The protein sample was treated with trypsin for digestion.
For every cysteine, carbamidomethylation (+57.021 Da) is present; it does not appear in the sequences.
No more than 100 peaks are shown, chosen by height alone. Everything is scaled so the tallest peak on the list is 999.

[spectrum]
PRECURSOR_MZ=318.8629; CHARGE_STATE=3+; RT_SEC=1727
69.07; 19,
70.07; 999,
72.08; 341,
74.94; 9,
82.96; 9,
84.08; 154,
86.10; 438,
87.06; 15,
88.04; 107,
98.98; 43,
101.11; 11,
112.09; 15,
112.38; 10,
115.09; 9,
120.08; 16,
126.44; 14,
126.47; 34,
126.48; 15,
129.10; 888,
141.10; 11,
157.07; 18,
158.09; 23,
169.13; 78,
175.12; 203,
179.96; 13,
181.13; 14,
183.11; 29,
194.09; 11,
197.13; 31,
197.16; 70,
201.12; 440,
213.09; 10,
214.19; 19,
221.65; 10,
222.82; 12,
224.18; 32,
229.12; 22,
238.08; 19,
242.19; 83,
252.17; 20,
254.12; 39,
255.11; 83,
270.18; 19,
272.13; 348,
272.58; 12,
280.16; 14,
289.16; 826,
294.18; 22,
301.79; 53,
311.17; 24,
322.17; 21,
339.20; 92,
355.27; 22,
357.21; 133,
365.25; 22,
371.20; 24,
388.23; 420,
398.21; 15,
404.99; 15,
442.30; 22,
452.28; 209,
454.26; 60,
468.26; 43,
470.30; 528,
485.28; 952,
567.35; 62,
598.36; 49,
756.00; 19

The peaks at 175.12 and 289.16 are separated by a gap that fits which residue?
Gap: 114.04 | Match: asparagine (N) | Residue mass: 114.04

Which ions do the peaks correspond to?
immonium P 70.07
immonium V 72.08
immonium K-NH3 84.08
immonium L/I 86.10
immonium N 87.06
a1 88.04
immonium K 101.11
immonium R-NH3 112.09
y1-NH3 158.09
int PV-CO 169.13
y1 175.12
int PV 197.13
a2 201.12
int LK-CO 214.19
b2 229.12
int LK 242.19
y2-NH3 272.13
y2 289.16
int PVN 311.17
b3-H2O 339.20
int LKI 355.27
b3 357.21
y3-NH3 371.20
y3 388.23
a4 442.30
b4-H2O 452.28
y4-NH3 468.26
b4 470.30
y4 485.28
b5 567.35
y5 598.36

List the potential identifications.
DLKIPVNR (0.99)

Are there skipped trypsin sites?
1, located after K3.

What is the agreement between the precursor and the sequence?
A theoretical m/z of 318.8625 puts the error at +1.1 ppm.

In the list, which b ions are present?
b2, b3, b4 and b5.